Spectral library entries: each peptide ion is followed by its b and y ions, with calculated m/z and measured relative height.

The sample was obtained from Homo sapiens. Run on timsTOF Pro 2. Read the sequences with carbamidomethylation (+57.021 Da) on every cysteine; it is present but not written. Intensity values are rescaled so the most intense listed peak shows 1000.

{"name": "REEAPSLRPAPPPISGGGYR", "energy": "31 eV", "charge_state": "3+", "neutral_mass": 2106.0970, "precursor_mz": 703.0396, "peak_list": [[470.254, 1000, "b8 2+"], [554.299, 745, "b10 2+"], [602.825, 602, "b11 2+"], [806.416, 337, "y8"], [846.963, 816, "y17 2+"], [903.468, 459, "y9"], [1000.521, 275, "y10"], [1168.611, 531, "y12"]]}

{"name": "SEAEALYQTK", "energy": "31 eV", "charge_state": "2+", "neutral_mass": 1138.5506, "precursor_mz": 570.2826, "peak_list": [[217.082, 1000, "b2"], [248.160, 991, "y2"], [288.119, 931, "b3"], [376.219, 557, "y3"], [417.162, 548, "b4"], [539.282, 496, "y4"], [652.366, 887, "y5"]]}

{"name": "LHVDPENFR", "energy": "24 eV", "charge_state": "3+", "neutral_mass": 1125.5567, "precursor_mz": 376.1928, "peak_list": [[350.219, 375, "b3"], [436.230, 382, "y3"], [465.246, 335, "b4"], [562.298, 342, "b5"], [565.273, 1000, "y4"], [691.341, 401, "b6"]]}

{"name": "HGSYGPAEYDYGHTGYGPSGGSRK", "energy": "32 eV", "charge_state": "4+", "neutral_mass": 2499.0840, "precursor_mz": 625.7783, "peak_list": [[300.132, 387, "b6 2+"], [335.651, 102, "b7 2+"], [373.201, 505, "y8 2+"], [445.183, 339, "b4"], [447.267, 263, "y4"], [481.704, 629, "b9 2+"], [502.204, 769, "b5"], [504.289, 387, "y5"], [533.767, 570, "y11 2+"], [591.321, 1000, "y6"], [599.257, 188, "b6"], [602.297, 564, "y12 2+"], [630.808, 462, "y13 2+"], [670.294, 215, "b7"], [688.374, 220, "y7"], [712.339, 441, "y14 2+"], [717.789, 376, "b13 2+"], [745.395, 785, "y8"], [769.853, 538, "y15 2+"], [796.824, 134, "b15 2+"], [799.337, 215, "b8"], [851.384, 484, "y16 2+"], [878.355, 312, "b16 2+"], [906.866, 709, "b17 2+"], [908.458, 199, "y9"], [915.906, 468, "y17 2+"], [951.424, 387, "y18 2+"], [962.400, 161, "b9"], [965.480, 113, "y10"], [1028.461, 312, "y20 2+"], [1066.528, 129, "y11"], [1077.427, 161, "b10"], [1240.491, 156, "b11"]]}

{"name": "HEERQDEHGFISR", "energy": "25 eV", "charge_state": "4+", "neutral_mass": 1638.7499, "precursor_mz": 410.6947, "peak_list": [[261.655, 79, "y4 2+"], [267.109, 242, "b2"], [358.696, 336, "y6 2+"], [375.235, 635, "y3"], [396.151, 199, "b3"], [398.173, 653, "b6 2+"], [462.694, 296, "b7 2+"], [522.303, 740, "y4"], [531.223, 581, "b8 2+"], [552.253, 217, "b4"], [559.734, 249, "b9 2+"], [579.325, 1000, "y5"], [633.268, 94, "b10 2+"], [680.311, 242, "b5"], [716.384, 79, "y6"], [795.338, 372, "b6"], [924.381, 466, "b7"]]}

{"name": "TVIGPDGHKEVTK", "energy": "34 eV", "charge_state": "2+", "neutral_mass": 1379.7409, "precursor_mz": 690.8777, "peak_list": [[314.207, 620, "b3"], [371.229, 831, "b4"], [476.271, 380, "y4"], [604.366, 958, "y5"], [777.389, 155, "b8"], [798.447, 1000, "y7"], [913.474, 789, "y8"], [1010.527, 676, "y9"], [1034.526, 155, "b10"], [1067.548, 605, "y10"], [1180.632, 141, "y11"]]}

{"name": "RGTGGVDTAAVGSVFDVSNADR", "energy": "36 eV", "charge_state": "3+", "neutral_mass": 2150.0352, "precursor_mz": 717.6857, "peak_list": [[290.146, 39, "y2"], [315.178, 21, "b3"], [322.162, 48, "b7 2+"], [361.183, 29, "y3"], [372.199, 15, "b4"], [372.685, 36, "b8 2+"], [408.204, 73, "b9 2+"], [429.220, 60, "b5"], [443.723, 78, "b10 2+"], [462.215, 31, "y8 2+"], [475.226, 123, "y4"], [493.257, 179, "b11 2+"], [521.767, 71, "b12 2+"], [528.289, 52, "b6"], [562.258, 187, "y5"], [565.283, 40, "b13 2+"], [583.775, 32, "y11 2+"], [614.818, 37, "b14 2+"], [633.310, 55, "y12 2+"], [643.316, 194, "b7"], [661.326, 413, "y6"], [744.363, 208, "b8"], [745.865, 41, "b16 2+"], [776.353, 518, "y7"], [795.400, 25, "b17 2+"], [815.401, 370, "b9"], [838.916, 31, "b18 2+"], [886.438, 1000, "b10"], [890.429, 10, "y18 2+"], [923.422, 916, "y8"], [931.456, 32, "b20 2+"], [985.506, 302, "b11"], [1022.490, 208, "y9"], [1042.528, 161, "b12"], [1109.522, 152, "y10"], [1129.560, 102, "b13"], [1166.544, 253, "y11"], [1228.628, 23, "b14"], [1265.612, 62, "y12"], [1336.649, 28, "y13"], [1407.686, 14, "y14"], [1490.723, 9, "b16"]]}

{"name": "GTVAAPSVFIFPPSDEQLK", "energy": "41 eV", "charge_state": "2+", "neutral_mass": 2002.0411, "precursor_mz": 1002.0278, "peak_list": [[329.182, 250, "b4"], [388.255, 550, "y3"], [400.219, 233, "b5"], [683.372, 442, "b8"], [719.357, 542, "y6"], [830.441, 333, "b9"], [913.463, 1000, "y8"], [943.525, 708, "b10"], [1060.531, 617, "y9"], [1090.593, 367, "b11"], [1173.615, 183, "y10"], [1419.752, 83, "y12"], [1603.837, 350, "y14"]]}

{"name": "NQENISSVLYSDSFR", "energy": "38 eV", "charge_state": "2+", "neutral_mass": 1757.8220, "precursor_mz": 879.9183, "peak_list": [[372.151, 754, "b3"], [409.219, 319, "y3"], [486.194, 454, "b4"], [524.246, 393, "y4"], [599.278, 221, "b5"], [611.278, 1000, "y5"], [686.310, 472, "b6"], [773.342, 749, "b7"], [774.342, 693, "y6"], [872.411, 521, "b8"], [887.426, 914, "y7"], [985.495, 135, "b9"], [986.494, 258, "y8"], [1073.526, 546, "y9"], [1160.558, 350, "y10"], [1273.642, 233, "y11"], [1387.685, 307, "y12"], [1516.728, 245, "y13"]]}

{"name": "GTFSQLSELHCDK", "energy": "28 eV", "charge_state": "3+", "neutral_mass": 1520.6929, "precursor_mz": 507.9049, "peak_list": [[401.182, 480, "y6 2+"], [422.170, 533, "y3"], [444.698, 960, "y7 2+"], [501.240, 724, "y8 2+"], [559.229, 257, "y4"], [565.269, 710, "y9 2+"], [608.785, 533, "y10 2+"], [672.313, 263, "y5"], [682.319, 1000, "y11 2+"], [801.356, 158, "y6"], [850.394, 434, "b8"], [888.388, 895, "y7"], [1001.472, 395, "y8"], [1129.531, 283, "y9"]]}

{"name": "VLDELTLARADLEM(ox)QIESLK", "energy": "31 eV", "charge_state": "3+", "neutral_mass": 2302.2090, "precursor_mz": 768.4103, "peak_list": [[347.229, 452, "y3"], [570.313, 302, "b5"], [611.305, 1000, "y10 2+"], [671.361, 381, "b6"], [720.391, 707, "b13 2+"], [724.874, 698, "y12 2+"], [760.393, 651, "y13 2+"], [867.459, 833, "y15 2+"], [924.001, 580, "y16 2+"], [988.522, 428, "y17 2+"], [1046.036, 500, "y18 2+"]]}